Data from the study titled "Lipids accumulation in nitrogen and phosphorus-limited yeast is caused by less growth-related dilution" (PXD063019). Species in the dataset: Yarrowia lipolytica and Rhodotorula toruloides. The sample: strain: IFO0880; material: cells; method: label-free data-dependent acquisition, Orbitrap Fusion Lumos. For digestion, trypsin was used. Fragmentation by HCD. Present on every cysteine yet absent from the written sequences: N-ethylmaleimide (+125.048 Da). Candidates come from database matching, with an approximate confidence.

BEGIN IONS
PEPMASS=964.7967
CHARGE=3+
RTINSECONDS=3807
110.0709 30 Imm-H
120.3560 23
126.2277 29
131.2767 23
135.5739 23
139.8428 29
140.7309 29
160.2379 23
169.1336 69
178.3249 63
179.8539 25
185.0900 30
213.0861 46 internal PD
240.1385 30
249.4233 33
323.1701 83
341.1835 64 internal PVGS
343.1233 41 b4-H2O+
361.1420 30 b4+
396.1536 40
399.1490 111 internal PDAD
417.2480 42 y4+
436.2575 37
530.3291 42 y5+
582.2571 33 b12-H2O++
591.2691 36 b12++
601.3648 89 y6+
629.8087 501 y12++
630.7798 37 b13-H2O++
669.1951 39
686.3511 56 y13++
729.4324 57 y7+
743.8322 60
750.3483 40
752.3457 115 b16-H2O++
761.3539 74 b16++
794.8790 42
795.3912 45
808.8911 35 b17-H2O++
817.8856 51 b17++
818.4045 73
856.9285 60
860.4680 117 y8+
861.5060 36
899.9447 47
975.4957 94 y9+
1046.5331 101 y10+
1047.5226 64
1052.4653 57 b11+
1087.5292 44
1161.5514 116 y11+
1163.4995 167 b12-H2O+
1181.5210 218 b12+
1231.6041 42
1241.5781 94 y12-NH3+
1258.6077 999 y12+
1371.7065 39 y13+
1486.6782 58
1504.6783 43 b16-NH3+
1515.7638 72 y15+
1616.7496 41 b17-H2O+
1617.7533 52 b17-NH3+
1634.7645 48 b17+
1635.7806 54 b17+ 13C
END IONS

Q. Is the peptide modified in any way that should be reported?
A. No, none to report.

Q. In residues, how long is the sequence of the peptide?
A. Peptide length = 29 residues.

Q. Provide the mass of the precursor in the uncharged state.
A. Subtract 1.00728 from the m/z and multiply the result by 3: 2891.368 Da.

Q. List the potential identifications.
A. ESGSANGQLHAEPVGSLPDADMQALNGVK [0.99]

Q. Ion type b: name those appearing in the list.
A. b4, b11, b12, b16 and b17.